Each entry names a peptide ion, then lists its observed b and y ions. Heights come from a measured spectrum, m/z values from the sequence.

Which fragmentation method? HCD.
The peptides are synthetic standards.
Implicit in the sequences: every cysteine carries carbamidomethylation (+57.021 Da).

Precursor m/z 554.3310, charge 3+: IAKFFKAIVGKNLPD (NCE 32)
```
134.0448 (int. 3) <y1>
185.1284 (int. 19) <b2>
231.0975 (int. 100) <y2>
313.2234 (int. 5) <b3>
344.1816 (int. 7) <y3>
368.2312 (int. 4) <b6^2+>
371.7083 (int. 3) <y7^2+>
403.7498 (int. 9) <b7^2+>
460.2918 (int. 15) <b4>
509.8260 (int. 1) <b9^2+>
527.8164 (int. 3) <y10^2+>
586.3195 (int. 3) <y5>
601.3506 (int. 2) <y11^2+>
602.3843 (int. 4) <b11^2+>
607.3602 (int. 11) <b5>
643.3409 (int. 29) <y6>
659.4057 (int. 18) <b12^2+>
674.8848 (int. 9) <y12^2+>
715.9478 (int. 9) <b13^2+>
735.4552 (int. 12) <b6>
738.9323 (int. 12) <y13^2+>
742.4094 (int. 27) <y7>
774.4509 (int. 13) <y14^2+>
806.4923 (int. 15) <b7>
855.4935 (int. 4) <y8>
919.5764 (int. 4) <b8>
926.5306 (int. 6) <y9>
1018.6448 (int. 2) <b9>
1054.6255 (int. 2) <y10>
1317.8042 (int. 3) <b12>
```

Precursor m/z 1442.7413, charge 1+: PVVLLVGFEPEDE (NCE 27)
```
197.1284 (int. 12) <b2>
296.1969 (int. 41) <b3>
409.2809 (int. 66) <b4>
489.1827 (int. 49) <y4>
522.3650 (int. 100) <b5>
618.2253 (int. 7) <y5>
621.4334 (int. 61) <b6>
678.4549 (int. 33) <b7>
822.3152 (int. 5) <y7>
825.5233 (int. 30) <b8>
921.3836 (int. 12) <y8>
954.5659 (int. 67) <b9>
1034.4677 (int. 6) <y9>
1147.5518 (int. 4) <y10>
1180.6613 (int. 3) <b11>
```

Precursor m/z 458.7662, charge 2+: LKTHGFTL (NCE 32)
```
132.1019 (int. 79) <y1>
233.1496 (int. 100) <y2>
242.1863 (int. 15) <b2>
269.1608 (int. 5) <b5^2+>
342.6950 (int. 17) <b6^2+>
393.2189 (int. 47) <b7^2+>
402.2242 (int. 34) <y7^2+>
437.2395 (int. 3) <y4>
480.2929 (int. 18) <b4>
537.3143 (int. 13) <b5>
574.2984 (int. 25) <y5>
675.3461 (int. 49) <y6>
684.3828 (int. 41) <b6>
785.4304 (int. 43) <b7>
803.4410 (int. 66) <y7>
```

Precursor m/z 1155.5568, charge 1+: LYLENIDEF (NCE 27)
```
166.0863 (int. 2) <y1>
277.1547 (int. 88) <b2>
295.1288 (int. 4) <y2>
390.2387 (int. 49) <b3>
410.1558 (int. 14) <y3>
519.2813 (int. 40) <b4>
523.2399 (int. 7) <y4>
633.3243 (int. 100) <b5>
637.2828 (int. 14) <y5>
746.4083 (int. 81) <b6>
766.3254 (int. 7) <y6>
861.4352 (int. 27) <b7>
879.4094 (int. 8) <y7>
990.4778 (int. 17) <b8>
1042.4728 (int. 2) <y8>
```

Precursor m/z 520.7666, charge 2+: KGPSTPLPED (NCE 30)
```
134.0448 (int. 10) <y1>
263.0874 (int. 3) <y2>
284.6581 (int. 4) <b6^2+>
341.2001 (int. 2) <b7^2+>
360.1401 (int. 76) <y3>
389.7265 (int. 5) <b8^2+>
471.2562 (int. 6) <b5>
568.3090 (int. 2) <b6>
681.3930 (int. 100) <b7>
907.4883 (int. 8) <b9>
```

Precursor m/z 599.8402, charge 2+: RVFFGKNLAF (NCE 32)
```
166.0863 (int. 37) <y1>
237.1234 (int. 35) <y2>
256.1768 (int. 15) <b2>
350.2074 (int. 3) <y3>
368.2187 (int. 14) <b6^2+>
403.2452 (int. 40) <b3>
425.2401 (int. 100) <b7^2+>
481.7822 (int. 84) <b8^2+>
517.3007 (int. 51) <b9^2+>
550.3137 (int. 54) <b4>
592.3453 (int. 2) <y5>
607.3351 (int. 65) <b5>
649.3668 (int. 2) <y6>
735.4301 (int. 99) <b6>
849.4730 (int. 37) <b7>
962.5571 (int. 10) <b8>
1033.5941 (int. 3) <b9>
```

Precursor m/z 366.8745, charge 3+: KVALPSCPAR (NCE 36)
```
172.1080 (int. 9) <y3^2+>
175.1190 (int. 67) <y1>
228.1707 (int. 2) <b2>
246.1561 (int. 23) <y2>
299.2078 (int. 9) <b3>
343.2088 (int. 100) <y3>
412.2918 (int. 48) <b4>
503.2395 (int. 16) <y4>
590.2715 (int. 17) <y5>
596.3766 (int. 12) <b6>
687.3243 (int. 2) <y6>
```

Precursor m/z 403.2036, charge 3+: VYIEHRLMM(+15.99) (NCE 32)
```
166.0532 (int. 59) <y1>
263.1390 (int. 6) <b2>
297.0937 (int. 14) <y2>
352.1725 (int. 28) <y5^2+>
399.7165 (int. 6) <b6^2+>
416.6938 (int. 11) <y6^2+>
473.2359 (int. 20) <y7^2+>
554.7675 (int. 13) <y8^2+>
566.2789 (int. 24) <y4>
703.3378 (int. 61) <y5>
798.4257 (int. 3) <b6>
832.3804 (int. 100) <y6>
945.4645 (int. 11) <y7>
```

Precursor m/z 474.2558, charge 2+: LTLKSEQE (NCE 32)
```
148.0604 (int. 84) <y1>
215.1390 (int. 63) <b2>
276.1190 (int. 18) <y2>
492.1936 (int. 8) <y4>
620.2886 (int. 53) <y5>
672.3926 (int. 13) <b6>
733.3727 (int. 100) <y6>
800.4512 (int. 8) <b7>
834.4203 (int. 71) <y7>
```

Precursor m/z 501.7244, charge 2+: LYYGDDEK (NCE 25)
```
147.1128 (int. 2) <y1>
276.1554 (int. 6) <y2>
277.1547 (int. 24) <b2>
363.6507 (int. 3) <y6^2+>
391.1823 (int. 2) <y3>
445.1823 (int. 2) <y7^2+>
506.2093 (int. 2) <y4>
563.2308 (int. 17) <y5>
726.2941 (int. 100) <y6>
727.2933 (int. 24) <b6>
889.3574 (int. 23) <y7>
```

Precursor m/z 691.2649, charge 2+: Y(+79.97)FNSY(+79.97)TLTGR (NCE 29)
```
175.1190 (int. 15) <y1>
232.1404 (int. 57) <y2>
333.1881 (int. 36) <y3>
391.1053 (int. 33) <b2>
496.2159 (int. 13) <y8^2+>
547.3198 (int. 42) <y5>
790.3495 (int. 48) <y6>
877.3815 (int. 100) <y7>
991.4244 (int. 95) <y8>
```

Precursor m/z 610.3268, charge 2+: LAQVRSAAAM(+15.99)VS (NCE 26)
```
185.1284 (int. 5) <b2>
205.1183 (int. 17) <y2>
313.1870 (int. 6) <b3>
352.1537 (int. 9) <y3>
399.2350 (int. 3) <b8^2+>
412.2554 (int. 2) <b4>
423.1908 (int. 5) <y4>
434.7536 (int. 23) <b9^2+>
508.2713 (int. 100) <b10^2+>
518.2662 (int. 2) <y10^2+>
557.8055 (int. 16) <b11^2+>
568.3566 (int. 4) <b5>
655.3886 (int. 1) <b6>
726.4257 (int. 8) <b7>
797.4628 (int. 12) <b8>
808.3982 (int. 3) <y8>
868.4999 (int. 20) <b9>
907.4666 (int. 3) <y9>
1015.5353 (int. 27) <b10>
1035.5251 (int. 2) <y10>
```

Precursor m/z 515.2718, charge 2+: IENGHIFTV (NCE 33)
```
110.0706 (int. 15) <imm H>
118.0863 (int. 30) <y1>
219.1339 (int. 52) <y2>
243.1339 (int. 39) <b2>
276.1323 (int. 4) <b5^2+>
332.6743 (int. 7) <b6^2+>
357.1768 (int. 1) <b3>
366.2024 (int. 2) <y3>
406.2085 (int. 2) <b7^2+>
414.1983 (int. 1) <b4>
551.2573 (int. 100) <b5>
616.3453 (int. 7) <y5>
664.3413 (int. 37) <b6>
673.3668 (int. 4) <y6>
787.4097 (int. 18) <y7>
811.4097 (int. 20) <b7>
912.4574 (int. 6) <b8>
916.4523 (int. 19) <y8>
```